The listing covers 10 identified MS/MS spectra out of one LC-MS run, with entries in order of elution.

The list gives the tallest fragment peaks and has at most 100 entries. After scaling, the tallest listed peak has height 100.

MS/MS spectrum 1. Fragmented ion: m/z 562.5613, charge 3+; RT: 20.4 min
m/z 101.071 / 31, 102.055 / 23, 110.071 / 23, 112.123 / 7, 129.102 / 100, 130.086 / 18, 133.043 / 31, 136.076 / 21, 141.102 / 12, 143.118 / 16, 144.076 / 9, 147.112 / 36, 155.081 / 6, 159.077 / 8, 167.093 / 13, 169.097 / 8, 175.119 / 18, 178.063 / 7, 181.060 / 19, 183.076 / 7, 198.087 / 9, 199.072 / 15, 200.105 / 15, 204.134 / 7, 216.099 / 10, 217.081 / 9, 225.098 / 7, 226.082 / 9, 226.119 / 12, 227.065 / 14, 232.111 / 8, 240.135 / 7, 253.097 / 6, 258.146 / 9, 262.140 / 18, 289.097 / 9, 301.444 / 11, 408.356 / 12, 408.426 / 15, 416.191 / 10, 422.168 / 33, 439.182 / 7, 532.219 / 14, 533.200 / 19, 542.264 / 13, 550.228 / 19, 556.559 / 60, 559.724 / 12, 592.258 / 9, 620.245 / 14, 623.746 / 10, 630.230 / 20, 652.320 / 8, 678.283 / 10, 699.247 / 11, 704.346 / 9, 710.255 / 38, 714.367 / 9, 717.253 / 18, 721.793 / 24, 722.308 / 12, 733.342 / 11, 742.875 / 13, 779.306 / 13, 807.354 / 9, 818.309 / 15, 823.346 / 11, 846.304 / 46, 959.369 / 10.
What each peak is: 101.07 a1; 102.06 Imm-E; 129.10 y1-H2O; 130.09 y1-NH3; 133.04 Imm-C(cam); 147.11 y1; 199.07 internal SE-H2O; 216.10 a2; 217.08 internal SE; 226.08 b2-H2O; 227.07 b2-NH3; 262.14 y2; 289.10 internal C(cam)Q; 422.17 y3; 532.22 y4-H2O; 533.20 y4-NH3; 550.23 y4; 556.56 precursor-H2O 3+; 559.72 b9-H2O 2+; 623.75 b10-H2O 2+; 630.23 b5-NH3; 678.28 y10 2+; 710.26 y5; 717.25 b6-NH3; 721.79 y11 2+; 779.31 y12 2+; 823.35 y6; 846.30 b7-NH3
Candidates:
1. QDSC(cam)RSELC(cam)QC(cam)DK: 0.99

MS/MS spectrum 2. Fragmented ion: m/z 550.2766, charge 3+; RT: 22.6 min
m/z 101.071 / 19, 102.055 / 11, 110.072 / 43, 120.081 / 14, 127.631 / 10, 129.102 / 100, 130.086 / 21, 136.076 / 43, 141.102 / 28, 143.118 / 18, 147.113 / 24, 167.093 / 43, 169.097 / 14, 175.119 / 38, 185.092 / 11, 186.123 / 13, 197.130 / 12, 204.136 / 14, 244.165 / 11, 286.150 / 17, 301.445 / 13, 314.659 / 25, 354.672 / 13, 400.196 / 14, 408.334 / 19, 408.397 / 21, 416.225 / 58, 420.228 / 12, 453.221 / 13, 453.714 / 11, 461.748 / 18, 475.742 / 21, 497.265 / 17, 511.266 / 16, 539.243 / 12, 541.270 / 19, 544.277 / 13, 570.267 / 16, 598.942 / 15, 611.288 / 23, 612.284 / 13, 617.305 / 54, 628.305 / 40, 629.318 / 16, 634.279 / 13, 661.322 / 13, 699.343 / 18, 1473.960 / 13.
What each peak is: 101.07 Imm-Q; 102.06 Imm-E; 175.12 y1; 286.15 b4 2+; 314.66 b5 2+; 354.67 b6-NH3 2+; 416.23 y4; 475.74 b8 2+; 511.27 b9 2+; 544.28 precursor-H2O 3+; 611.29 b5-NH3; 617.31 b11 2+; 628.31 b5; 699.34 y7
Candidates:
1. RREEGPPQAPDSPGR: 0.90

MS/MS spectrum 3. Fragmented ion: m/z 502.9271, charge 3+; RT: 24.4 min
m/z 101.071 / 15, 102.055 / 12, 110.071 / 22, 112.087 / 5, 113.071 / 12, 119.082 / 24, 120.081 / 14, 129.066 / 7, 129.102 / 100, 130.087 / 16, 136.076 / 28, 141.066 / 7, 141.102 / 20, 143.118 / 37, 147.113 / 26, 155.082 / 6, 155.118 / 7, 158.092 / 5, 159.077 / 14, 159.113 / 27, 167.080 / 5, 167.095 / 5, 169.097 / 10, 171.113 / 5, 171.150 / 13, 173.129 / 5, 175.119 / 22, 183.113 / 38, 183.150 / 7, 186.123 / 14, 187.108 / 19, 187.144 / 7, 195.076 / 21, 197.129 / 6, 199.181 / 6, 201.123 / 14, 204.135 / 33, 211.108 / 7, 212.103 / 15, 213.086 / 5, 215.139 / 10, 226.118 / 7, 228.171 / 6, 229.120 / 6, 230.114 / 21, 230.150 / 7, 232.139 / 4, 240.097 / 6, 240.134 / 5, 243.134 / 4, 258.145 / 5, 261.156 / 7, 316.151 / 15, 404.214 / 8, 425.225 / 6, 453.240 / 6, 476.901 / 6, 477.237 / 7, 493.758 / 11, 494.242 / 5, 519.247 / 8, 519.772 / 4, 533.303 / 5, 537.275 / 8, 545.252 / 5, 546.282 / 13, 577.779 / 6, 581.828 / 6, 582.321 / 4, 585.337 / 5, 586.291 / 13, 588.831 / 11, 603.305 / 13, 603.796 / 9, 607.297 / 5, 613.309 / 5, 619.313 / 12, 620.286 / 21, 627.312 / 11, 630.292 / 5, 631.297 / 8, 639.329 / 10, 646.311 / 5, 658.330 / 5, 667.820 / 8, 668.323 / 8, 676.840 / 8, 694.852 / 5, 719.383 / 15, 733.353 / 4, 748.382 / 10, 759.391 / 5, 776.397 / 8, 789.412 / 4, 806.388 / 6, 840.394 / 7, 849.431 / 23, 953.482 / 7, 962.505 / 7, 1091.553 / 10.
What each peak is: 101.07 Imm-Q; 102.06 Imm-E; 129.10 y1-H2O; 130.09 y1-NH3; 147.11 y1; 167.10 y3 2+; 186.12 y2-H2O; 187.11 y2-NH3; 204.14 y2; 212.10 b2-H2O; 213.09 b2-NH3; 230.11 b2; 316.15 y3-NH3; 404.21 y4; 425.23 y8 2+; 519.25 y5; 537.28 y10-H2O 2+; 545.25 b5; 546.28 y10 2+; 620.29 y6; 639.33 y12 2+; 658.33 b6; 694.85 y13-NH3 2+; 748.38 y7; 759.39 b7; 849.43 y8; 962.51 y9; 1091.55 y10
Candidates:
1. TQSVEITKTDAEGK: 0.99

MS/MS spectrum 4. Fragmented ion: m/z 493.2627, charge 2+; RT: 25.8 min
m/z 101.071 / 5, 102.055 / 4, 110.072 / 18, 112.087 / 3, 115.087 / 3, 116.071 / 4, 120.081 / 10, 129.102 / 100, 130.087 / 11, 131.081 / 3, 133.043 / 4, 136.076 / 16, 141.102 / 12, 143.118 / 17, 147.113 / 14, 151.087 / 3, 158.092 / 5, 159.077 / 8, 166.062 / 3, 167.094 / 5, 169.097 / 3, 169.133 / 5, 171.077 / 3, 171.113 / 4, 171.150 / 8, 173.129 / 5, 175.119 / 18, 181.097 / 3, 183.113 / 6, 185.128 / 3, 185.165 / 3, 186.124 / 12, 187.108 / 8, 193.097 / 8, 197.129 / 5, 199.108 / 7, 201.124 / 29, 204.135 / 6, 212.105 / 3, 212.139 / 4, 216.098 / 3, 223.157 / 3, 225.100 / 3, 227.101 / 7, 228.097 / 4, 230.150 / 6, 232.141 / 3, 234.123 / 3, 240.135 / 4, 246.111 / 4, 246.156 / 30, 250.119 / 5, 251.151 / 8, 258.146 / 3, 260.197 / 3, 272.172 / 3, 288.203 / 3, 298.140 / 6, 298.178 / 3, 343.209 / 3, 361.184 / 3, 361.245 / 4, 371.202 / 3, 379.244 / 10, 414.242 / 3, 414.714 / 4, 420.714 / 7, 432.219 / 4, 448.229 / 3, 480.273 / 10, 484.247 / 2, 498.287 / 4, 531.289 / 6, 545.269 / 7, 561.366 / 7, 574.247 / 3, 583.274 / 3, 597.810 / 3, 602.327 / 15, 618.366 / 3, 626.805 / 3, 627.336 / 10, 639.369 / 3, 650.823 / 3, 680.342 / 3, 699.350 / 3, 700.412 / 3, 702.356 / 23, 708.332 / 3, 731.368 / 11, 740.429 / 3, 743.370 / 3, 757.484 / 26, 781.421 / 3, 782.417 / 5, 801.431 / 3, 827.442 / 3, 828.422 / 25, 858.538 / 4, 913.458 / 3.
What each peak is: 110.07 Imm-H; 112.09 Imm-R-NH3; 120.08 Imm-F; 131.08 a2; 159.08 b2; 169.10 y2-H2O; 187.11 y2; 228.10 b3-H2O; 246.11 b3; 343.21 y3; 480.27 y4; 627.34 y5; 740.43 y6; 781.42 b7-H2O; 827.44 y7
Candidates:
1. TGSLFHRPA: 0.90

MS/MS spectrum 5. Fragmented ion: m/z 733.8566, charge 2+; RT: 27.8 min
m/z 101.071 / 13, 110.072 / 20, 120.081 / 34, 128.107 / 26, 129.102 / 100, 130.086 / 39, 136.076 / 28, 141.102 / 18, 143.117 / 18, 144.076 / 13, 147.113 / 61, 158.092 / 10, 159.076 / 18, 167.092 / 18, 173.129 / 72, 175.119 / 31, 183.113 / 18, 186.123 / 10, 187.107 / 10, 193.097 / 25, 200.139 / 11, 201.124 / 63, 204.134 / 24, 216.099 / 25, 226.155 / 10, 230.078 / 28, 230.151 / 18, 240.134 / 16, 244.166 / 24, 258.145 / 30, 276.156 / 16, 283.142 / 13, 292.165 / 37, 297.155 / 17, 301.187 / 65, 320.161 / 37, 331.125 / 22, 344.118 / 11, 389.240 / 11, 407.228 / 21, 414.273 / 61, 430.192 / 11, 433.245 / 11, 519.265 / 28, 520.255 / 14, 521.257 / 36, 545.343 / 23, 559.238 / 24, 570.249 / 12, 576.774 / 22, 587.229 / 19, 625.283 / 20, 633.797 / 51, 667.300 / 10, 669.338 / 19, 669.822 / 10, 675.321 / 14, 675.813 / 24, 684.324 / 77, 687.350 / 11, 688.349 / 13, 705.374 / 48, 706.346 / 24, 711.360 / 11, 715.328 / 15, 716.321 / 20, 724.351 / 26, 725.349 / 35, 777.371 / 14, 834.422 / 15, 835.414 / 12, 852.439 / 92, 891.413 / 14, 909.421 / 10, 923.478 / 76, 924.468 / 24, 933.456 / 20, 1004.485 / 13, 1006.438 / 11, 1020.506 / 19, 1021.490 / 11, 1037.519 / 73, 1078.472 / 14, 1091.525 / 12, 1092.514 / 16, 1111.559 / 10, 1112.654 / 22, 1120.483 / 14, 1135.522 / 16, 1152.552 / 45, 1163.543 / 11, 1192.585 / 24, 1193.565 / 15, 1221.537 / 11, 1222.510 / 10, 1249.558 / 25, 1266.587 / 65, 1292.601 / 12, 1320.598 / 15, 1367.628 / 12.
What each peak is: 120.08 Imm-F; 129.10 y1-H2O; 130.09 y1-NH3; 147.11 y1; 173.13 a2; 183.11 b2-H2O; 201.12 b2; 216.10 internal TN; 230.08 internal ND; 258.15 y2-H2O; 276.16 y2; 297.16 b3-H2O; 331.13 internal TND; 344.12 internal NDN; 389.24 y3; 430.19 b4; 519.27 y8 2+; 545.34 y4; 576.77 y9 2+; 625.28 y10-NH3 2+; 633.80 y10 2+; 675.32 y11-H2O 2+; 675.81 y11-NH3 2+; 684.32 y11 2+; 687.35 y5-H2O; 688.35 y5-NH3; 705.37 y5; 725.35 precursor-NH3 2+; 834.42 y6-H2O; 835.41 y6-NH3; 852.44 y6; 923.48 y7; 1020.51 y8-NH3; 1037.52 y8; 1078.47 b9; 1135.52 y9-NH3; 1152.55 y9; 1249.56 y10-NH3; 1266.59 y10; 1292.60 a11; 1320.60 b11; 1367.63 y11
Candidates:
1. VTNDNAFC(cam)RLEK: 0.99

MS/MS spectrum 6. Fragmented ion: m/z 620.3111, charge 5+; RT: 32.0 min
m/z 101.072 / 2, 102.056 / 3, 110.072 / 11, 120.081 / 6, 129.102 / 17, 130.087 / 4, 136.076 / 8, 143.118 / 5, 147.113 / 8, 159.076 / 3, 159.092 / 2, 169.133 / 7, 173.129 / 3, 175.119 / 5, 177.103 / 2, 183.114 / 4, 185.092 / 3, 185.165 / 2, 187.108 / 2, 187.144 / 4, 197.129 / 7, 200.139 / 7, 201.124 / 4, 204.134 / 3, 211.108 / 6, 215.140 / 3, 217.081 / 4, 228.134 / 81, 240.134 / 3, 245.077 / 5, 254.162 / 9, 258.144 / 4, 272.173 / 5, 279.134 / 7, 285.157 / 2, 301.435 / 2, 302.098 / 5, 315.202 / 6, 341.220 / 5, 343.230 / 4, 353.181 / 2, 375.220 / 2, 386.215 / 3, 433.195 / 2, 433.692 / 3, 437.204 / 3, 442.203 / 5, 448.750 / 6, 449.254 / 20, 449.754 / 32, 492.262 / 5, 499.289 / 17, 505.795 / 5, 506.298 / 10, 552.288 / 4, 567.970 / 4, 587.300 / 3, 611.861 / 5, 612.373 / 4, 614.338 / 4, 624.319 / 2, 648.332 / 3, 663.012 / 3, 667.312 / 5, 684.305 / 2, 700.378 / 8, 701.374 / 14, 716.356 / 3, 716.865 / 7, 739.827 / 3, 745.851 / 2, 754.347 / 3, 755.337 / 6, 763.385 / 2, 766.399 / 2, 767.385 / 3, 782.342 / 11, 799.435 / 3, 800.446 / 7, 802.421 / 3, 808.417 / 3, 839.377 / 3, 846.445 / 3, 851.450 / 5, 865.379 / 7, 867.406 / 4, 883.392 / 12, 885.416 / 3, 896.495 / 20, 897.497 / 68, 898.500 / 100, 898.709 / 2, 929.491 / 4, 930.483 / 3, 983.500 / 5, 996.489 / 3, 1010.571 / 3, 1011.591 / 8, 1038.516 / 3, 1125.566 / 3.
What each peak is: 102.06 Imm-E; 110.07 Imm-H; 129.10 y1-H2O; 130.09 y1-NH3; 147.11 y1; 200.14 y2-H2O; 201.12 y2-NH3; 254.16 b2; 315.20 y3; 375.22 y7 2+; 433.20 b8-H2O 2+; 433.69 b8-NH3 2+; 442.20 b8 2+; 499.29 y5; 552.29 b5; 567.97 y17 3+; 612.37 y6; 648.33 y13 2+; 663.01 y20 3+; 667.31 b6; 716.87 y14 2+; 754.35 a7; 766.40 y15 2+; 782.34 b7; 851.45 y17 2+; 865.38 b8-H2O; 883.39 b8; 929.49 y19 2+; 996.49 b9
Candidates:
1. RPSPNDDTLDEGVGLVHSSTAAEHIPSPAK: 0.99

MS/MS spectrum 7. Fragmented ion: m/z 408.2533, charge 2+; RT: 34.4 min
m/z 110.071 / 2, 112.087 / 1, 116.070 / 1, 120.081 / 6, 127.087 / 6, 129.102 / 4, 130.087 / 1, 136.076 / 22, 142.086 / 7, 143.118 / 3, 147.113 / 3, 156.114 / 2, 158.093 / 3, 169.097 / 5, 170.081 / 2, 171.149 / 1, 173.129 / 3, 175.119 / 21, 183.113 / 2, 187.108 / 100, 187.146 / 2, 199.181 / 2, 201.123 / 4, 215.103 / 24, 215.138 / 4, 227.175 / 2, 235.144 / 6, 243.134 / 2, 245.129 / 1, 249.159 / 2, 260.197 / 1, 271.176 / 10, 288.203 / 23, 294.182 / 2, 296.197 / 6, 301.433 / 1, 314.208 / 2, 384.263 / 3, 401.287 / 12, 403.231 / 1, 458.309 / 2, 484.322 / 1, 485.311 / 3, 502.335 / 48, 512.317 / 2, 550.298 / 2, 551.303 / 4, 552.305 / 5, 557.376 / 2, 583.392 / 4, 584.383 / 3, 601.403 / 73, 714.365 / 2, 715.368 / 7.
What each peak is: 112.09 Imm-R-NH3; 158.09 y1-NH3; 173.13 internal VT-CO; 175.12 y1; 183.11 internal VT-H2O; 187.11 a2; 187.15 internal TL-CO; 199.18 internal LI-CO; 201.12 internal VT; 215.10 b2; 215.14 internal TL; 227.18 internal LI; 271.18 y2-NH3; 288.20 y2; 296.20 internal VTL-H2O; 314.21 internal VTL; 384.26 y3-NH3; 401.29 y3; 484.32 y4-H2O; 485.31 y4-NH3; 502.34 y4; 583.39 y5-H2O; 584.38 y5-NH3; 601.40 y5
Candidates:
1. DVVTLIR: 0.98

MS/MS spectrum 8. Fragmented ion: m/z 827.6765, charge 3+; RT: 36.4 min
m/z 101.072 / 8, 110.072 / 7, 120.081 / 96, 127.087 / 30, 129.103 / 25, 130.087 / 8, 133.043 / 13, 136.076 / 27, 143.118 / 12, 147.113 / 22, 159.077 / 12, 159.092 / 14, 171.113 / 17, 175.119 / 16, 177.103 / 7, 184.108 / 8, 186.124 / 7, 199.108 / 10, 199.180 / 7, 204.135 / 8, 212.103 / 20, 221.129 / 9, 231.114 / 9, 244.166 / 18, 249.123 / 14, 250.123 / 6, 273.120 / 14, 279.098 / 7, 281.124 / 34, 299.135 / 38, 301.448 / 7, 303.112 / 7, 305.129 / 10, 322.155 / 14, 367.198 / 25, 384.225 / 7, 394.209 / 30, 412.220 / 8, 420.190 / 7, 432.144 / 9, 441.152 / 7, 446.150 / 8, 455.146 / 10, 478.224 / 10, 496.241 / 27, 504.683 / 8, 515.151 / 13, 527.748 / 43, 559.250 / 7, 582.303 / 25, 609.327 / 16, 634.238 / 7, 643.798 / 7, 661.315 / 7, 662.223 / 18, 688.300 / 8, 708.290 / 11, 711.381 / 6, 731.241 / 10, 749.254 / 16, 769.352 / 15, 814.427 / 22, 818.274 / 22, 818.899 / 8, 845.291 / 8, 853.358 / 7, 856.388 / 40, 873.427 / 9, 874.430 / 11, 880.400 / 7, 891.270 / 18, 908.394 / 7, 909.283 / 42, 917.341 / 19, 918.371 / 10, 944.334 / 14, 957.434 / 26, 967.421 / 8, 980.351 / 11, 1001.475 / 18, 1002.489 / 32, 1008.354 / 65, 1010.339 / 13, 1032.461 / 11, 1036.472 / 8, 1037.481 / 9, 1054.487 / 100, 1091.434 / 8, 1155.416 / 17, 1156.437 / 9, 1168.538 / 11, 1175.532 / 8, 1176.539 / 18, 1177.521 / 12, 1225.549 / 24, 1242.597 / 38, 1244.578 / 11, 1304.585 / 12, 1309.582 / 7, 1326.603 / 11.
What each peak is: 110.07 Imm-H; 120.08 Imm-F; 129.10 y1-H2O; 130.09 y1-NH3; 133.04 Imm-C(cam); 136.08 Imm-Y; 147.11 y1; 159.08 internal TG; 171.11 internal PT-CO; 184.11 internal NP-CO; 199.11 internal PT; 212.10 internal NP; 221.13 internal FT-CO; 231.11 internal FT-H2O; 249.12 internal FT; 273.12 internal TGN; 367.20 y3; 420.19 internal FTGN; 455.15 b7 2+; 478.22 y4-H2O; 496.24 y4; 504.68 b8 2+; 515.15 b4; 527.75 y9 2+; 559.25 internal PTSC(cam)I; 609.33 y5; 662.22 b5; 688.30 internal PTSC(cam)IE; 731.24 b6-H2O; 749.25 b6; 769.35 y6; 845.29 b7-CH4SO; 856.39 y7; 891.27 b7-H2O; 909.28 b7; 957.43 y8; 1008.35 b8; 1036.47 y9-H2O; 1037.48 y9-H2O isotope; 1054.49 y9; 1155.42 b9; 1168.54 y10; 1225.55 y11; 1309.58 y12-NH3; 1326.60 y12
Candidates:
1. M(ox)DHDFSC(cam)VFTGNPTSC(cam)IEGYK: 0.98

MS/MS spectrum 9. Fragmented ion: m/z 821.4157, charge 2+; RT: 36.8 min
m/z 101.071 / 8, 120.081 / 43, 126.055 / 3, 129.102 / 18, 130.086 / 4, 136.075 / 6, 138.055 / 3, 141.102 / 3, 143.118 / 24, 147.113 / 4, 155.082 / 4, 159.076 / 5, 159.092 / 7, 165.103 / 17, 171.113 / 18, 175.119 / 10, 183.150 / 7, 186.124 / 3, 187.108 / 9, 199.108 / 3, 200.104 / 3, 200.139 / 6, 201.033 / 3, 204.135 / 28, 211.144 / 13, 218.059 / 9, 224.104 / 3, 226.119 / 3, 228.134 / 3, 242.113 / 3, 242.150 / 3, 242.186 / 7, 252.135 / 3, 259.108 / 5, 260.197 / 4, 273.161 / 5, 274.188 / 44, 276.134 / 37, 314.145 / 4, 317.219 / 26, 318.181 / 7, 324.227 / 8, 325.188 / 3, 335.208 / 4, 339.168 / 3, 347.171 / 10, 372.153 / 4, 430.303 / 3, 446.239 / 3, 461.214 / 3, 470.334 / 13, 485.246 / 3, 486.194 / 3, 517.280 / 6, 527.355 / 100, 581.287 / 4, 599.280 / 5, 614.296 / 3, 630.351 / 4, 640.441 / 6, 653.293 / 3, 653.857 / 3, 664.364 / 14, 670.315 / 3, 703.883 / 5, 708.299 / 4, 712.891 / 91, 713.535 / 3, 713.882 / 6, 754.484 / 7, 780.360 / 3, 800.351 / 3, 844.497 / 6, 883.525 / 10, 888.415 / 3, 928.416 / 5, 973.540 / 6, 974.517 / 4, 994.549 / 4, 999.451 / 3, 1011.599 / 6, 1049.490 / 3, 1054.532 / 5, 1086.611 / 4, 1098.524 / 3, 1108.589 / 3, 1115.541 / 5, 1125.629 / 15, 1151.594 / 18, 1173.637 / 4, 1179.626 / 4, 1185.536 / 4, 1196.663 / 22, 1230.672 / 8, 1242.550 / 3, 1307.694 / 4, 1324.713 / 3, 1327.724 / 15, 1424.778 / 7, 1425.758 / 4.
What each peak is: 101.07 Imm-Q; 175.12 y1; 218.06 b2; 224.10 internal PGS-H2O; 242.11 internal PGS; 252.14 internal PPG; 274.19 y2; 339.17 internal PPGS; 630.35 y5; 664.36 y12 2+; 703.88 y13-H2O 2+; 712.89 y13 2+; 844.50 y7; 973.54 y8; 1086.61 y9; 1230.67 y11; 1327.72 y12; 1424.78 y13
Candidates:
1. GC(cam)PPGSLETLQLDVR: 0.99

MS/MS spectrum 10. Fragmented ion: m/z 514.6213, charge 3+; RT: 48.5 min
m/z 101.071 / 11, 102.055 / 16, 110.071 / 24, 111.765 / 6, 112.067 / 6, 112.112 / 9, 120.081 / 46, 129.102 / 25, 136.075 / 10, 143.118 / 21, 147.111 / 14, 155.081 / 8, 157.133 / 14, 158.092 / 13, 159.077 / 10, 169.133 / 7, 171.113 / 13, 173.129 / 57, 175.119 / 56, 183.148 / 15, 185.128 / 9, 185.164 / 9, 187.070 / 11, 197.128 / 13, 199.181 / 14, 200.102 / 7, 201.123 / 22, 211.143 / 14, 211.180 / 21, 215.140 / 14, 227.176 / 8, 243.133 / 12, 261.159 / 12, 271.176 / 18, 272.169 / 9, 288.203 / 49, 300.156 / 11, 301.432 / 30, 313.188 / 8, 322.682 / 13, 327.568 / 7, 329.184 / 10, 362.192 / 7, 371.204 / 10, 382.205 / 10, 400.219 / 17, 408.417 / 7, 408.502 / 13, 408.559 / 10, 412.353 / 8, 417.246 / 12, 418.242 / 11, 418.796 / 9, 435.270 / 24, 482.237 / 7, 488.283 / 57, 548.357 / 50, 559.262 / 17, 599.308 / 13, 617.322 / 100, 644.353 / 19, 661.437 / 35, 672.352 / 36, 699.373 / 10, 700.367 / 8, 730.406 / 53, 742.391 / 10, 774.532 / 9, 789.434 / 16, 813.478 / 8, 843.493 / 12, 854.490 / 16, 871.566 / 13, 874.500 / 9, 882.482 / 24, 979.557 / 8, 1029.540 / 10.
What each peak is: 101.07 Imm-Q; 102.06 Imm-E; 158.09 y1-NH3; 173.13 a2; 175.12 y1; 201.12 b2; 271.18 y2-NH3; 288.20 y2; 300.16 internal LGE; 313.19 internal LQA; 329.18 b3; 382.21 b4-H2O; 400.22 b4; 417.25 y3; 488.28 y4; 617.32 y5; 699.37 b7; 730.41 y6; 843.49 y7
Candidates:
1. SLQALGEIIEAELR: 0.99
Likely also present: LREC(cam)LPLIIFLR/3 at m/z 514.98, with 435.27 y3; 548.36 y4; 559.26 b4; 661.44 y5; 672.35 b5; 882.48 b7

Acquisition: Organism: Equus caballus. Enzyme used for proteolysis: trypsin. Run on Q Exactive HF, fragmented with HCD.